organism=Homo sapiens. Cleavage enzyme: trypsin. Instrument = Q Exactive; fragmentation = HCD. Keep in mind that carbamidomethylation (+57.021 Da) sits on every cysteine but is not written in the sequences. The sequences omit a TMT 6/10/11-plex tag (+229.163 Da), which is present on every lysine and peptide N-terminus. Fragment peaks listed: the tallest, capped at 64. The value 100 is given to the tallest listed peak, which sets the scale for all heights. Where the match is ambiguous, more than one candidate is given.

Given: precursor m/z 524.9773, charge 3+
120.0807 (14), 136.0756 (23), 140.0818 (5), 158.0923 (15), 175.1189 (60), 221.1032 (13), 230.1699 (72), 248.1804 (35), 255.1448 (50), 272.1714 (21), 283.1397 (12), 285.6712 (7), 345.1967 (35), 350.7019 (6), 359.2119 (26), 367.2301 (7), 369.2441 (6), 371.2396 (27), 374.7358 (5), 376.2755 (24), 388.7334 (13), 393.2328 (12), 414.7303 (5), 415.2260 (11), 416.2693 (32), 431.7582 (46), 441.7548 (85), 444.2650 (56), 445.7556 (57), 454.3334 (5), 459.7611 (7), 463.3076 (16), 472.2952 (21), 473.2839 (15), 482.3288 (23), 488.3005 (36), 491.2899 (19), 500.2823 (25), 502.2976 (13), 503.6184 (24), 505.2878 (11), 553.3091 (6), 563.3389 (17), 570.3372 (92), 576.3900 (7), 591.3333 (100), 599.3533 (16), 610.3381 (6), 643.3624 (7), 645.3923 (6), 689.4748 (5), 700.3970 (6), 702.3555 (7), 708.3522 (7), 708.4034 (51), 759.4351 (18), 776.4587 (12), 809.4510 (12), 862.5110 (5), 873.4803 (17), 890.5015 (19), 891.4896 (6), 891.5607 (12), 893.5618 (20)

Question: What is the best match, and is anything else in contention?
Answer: RIYNNIPANLR 0.99

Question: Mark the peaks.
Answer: Imm-Y 136.0756 | y1-17 158.0923 | y1 175.1189 | whole tag 230.1699 | internal PAN 283.1397 | y5^2 285.6712 | b4^2 388.7334 | b5^2 445.7556 | y4 473.2839 | b2-17 482.3288 | b6^2 502.2976 | y5-17 553.3091 | y5 570.3372 | b9^2 643.3624 | b3-17 645.3923 | b4-17 759.4351 | b4 776.4587 | a5 862.5110 | b5-17 873.4803 | b5 890.5015

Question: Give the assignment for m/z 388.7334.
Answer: Peak at m/z 388.7334, assigned b4^2: the first 4 residues (RIYN), charge 2+.